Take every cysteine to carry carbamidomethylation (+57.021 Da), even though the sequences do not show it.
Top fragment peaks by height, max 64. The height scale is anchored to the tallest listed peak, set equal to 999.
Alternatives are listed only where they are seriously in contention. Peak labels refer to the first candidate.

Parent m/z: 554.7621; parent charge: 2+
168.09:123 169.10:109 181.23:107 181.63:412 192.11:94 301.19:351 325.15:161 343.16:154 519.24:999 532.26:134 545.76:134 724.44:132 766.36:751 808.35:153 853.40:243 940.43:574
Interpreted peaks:
301.19,y3+
532.26,y5+
766.36,y7+
853.40,y8+
940.43,y9+
519.24,y10++
169.10,b2+
343.16,b4+
325.15,b4-H2O+
545.76,precursor-H2O++
Peptide call: APSSPHACPGK (near certain, 99%)
Mods: only the fixed ones
Elemental formula: C46H73N15O15S
Calculated monoisotopic mass: 1107.5131 Da
Bond coverage: 6 of 10
Protein match: Vacuolar protein sorting/targeting protein VPS10 (PEP1, P32319)
Residues: 1371-1381
Peptide ends: one end was not made by the enzyme
Stretches of unproven order: P5-H6, A7-C8, P9-K11

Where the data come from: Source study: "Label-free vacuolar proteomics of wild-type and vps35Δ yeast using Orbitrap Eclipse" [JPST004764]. Species: Saccharomyces cerevisiae. Experimental condition: strain: BY4741; material: isolated vacuoles; genotype: vps35 deletion; time: stationary phase. Protease used: trypsin. MS instrument: Orbitrap Eclipse | fragmentation: HCD.